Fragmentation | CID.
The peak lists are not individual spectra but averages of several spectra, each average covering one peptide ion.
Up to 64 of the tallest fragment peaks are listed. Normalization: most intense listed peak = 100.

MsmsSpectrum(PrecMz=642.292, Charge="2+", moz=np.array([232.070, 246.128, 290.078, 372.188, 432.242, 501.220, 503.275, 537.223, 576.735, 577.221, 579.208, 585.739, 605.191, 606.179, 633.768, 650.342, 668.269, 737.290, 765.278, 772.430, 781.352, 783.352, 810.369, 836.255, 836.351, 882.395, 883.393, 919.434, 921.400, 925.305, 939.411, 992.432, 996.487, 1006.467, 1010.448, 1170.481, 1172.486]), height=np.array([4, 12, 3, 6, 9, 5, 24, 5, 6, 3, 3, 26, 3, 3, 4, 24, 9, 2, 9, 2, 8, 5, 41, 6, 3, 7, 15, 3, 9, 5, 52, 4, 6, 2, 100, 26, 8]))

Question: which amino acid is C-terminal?
K = lysine.

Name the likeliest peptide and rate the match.
1. IC(+57.02)AEC(+57.02)FADAVK: high

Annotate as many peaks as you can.
y4 = 432.242; y5 = 503.275; y6 = 650.342; y7 = 810.369; y8 = 939.411; y9 = 1010.448; y10 = 1170.481; y10++ = 585.739; y8-H2O = 921.400; y9-H2O = 992.432; y10-H2O++ = 576.735; p-NH3++ = 633.768; internal C(+57.02)A = 232.070; internal EC(+57.02) = 290.078